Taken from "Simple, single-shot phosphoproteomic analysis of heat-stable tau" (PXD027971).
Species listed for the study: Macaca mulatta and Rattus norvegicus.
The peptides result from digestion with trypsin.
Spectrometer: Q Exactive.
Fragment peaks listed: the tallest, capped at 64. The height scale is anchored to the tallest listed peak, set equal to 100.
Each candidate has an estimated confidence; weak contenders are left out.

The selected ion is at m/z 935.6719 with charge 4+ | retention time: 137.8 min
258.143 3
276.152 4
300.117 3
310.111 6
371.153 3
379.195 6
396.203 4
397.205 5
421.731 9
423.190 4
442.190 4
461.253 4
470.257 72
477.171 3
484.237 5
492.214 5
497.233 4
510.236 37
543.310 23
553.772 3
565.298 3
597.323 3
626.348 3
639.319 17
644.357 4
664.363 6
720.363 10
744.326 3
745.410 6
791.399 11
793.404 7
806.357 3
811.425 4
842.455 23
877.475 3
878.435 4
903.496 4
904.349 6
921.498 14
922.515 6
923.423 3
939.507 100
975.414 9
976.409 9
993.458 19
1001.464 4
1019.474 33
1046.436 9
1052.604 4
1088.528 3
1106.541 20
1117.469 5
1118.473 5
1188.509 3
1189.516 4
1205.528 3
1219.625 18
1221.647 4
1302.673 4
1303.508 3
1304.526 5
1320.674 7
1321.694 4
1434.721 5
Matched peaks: y2 at 276.152; y5 at 543.310; y6 at 644.357; y7 at 745.410; y8 at 842.455; y8^2+ at 421.731; y9 at 939.507; y9^2+ at 470.257; b3 at 310.111; b7 at 720.363; b8 at 791.399; b8^2+ at 396.203; b9 at 878.435; b10 at 993.458; b10^2+ at 497.233; b11 at 1106.541; b11^2+ at 553.772; b12 at 1219.625; b13 at 1320.674; b14 at 1434.721; y2-18 at 258.143; y6-18 at 626.348; y9-18 at 921.498; y9-18^2+ at 461.253; b5-18 at 492.214; b11-18 at 1088.528; b13-18 at 1302.673; b20-17^2+ at 1046.436; internal-PPTT at 397.205; internal-PLASD at 484.237; internal-PPTTPA at 565.298; internal-PLASDI at 597.323
Peptide call: GHDLSPLASDILTNTS(+79.97)GSM(+15.99)DEGDDYLPPTTPAVEK
ID confidence: 0.30
Close rivals: GHDLSPLASDILTNTSGS(+79.97)M(+15.99)DEGDDYLPPTTPAVEK (prob. 0.25); GHDLSPLASDILTNTSGSM(+15.99)DEGDDY(+79.97)LPPTTPAVEK (prob. 0.25); GHDLSPLASDILTNT(+79.97)SGSM(+15.99)DEGDDYLPPTTPAVEK (prob. 0.10)
Same sequence; the site is what is uncertain.
Taxon: Rattus norvegicus